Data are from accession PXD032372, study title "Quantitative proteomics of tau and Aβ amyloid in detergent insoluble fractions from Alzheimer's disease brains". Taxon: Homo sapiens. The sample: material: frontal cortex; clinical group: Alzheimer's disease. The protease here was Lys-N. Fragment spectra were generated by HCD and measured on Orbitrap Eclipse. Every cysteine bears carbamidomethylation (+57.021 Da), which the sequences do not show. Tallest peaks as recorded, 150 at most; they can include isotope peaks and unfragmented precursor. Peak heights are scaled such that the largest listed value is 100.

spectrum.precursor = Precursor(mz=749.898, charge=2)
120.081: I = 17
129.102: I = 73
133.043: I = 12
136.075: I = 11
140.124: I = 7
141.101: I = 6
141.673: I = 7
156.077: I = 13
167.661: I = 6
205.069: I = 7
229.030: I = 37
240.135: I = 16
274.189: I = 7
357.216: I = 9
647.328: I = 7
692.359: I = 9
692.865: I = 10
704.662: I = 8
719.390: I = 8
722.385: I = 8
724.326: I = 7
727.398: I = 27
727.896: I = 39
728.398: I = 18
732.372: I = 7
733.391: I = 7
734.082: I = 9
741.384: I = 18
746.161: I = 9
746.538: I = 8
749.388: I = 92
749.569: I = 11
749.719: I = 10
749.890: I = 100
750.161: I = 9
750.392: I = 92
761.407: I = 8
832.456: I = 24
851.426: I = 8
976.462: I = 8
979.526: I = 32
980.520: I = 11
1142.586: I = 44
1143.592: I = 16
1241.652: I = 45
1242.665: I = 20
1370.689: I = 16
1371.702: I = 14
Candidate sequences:
1. KEVYFAERVTSLG - 99%
Modifications: none
Theoretical neutral mass: 1497.7827 Da
Share of listed intensity explained: 30%
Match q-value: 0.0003
Observed mass: 1497.781 Da
Peak assignments:
immonium F 120.081
immonium Y 136.075
b2-H2O+ 240.135
b3+ 357.216
b11-NH3++ 647.328
precursor-NH3++ 741.384
y7+ 761.407
y8+ 832.456
y9+ 979.526
y10+ 1142.586
y10+ M+1 1143.592
y11+ 1241.652
y11+ M+1 1242.665
y12+ 1370.689
y12+ M+1 1371.702